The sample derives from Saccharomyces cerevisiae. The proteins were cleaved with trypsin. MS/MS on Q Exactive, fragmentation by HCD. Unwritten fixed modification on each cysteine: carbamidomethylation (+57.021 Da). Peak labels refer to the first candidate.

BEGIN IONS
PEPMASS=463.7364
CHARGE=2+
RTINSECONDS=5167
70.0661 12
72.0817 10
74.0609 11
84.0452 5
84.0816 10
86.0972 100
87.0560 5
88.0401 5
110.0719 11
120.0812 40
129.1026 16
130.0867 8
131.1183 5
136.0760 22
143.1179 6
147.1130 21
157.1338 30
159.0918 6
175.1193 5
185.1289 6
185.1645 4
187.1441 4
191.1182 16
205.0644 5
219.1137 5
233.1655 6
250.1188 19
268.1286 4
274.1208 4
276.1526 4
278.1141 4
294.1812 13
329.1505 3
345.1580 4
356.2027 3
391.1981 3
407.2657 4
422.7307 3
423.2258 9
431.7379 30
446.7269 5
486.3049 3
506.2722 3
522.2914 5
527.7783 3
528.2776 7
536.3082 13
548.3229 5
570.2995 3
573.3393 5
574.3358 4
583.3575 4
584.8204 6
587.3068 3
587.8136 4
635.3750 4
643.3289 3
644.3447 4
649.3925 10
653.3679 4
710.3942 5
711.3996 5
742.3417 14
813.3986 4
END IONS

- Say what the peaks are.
  immonium K-NH3 84.08; immonium L/I 86.10; immonium D 88.04; immonium F 120.08; y1-H2O+ 129.10; y1-NH3+ 130.09; y1+ 147.11; b2+ 205.06; y2+ 294.18; y3+ 407.27; prec-CH4SO++ 431.74; y4+ 522.29; y5+ 635.38

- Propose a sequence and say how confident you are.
  M[+15.9949]GSLDLFK (0.95)

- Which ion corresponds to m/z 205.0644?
  m/z 205.0644 is labelled b2+, which refers to the first 2 residues (MG), charge 1+.

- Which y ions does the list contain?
  y1, y2, y3, y4 and y5.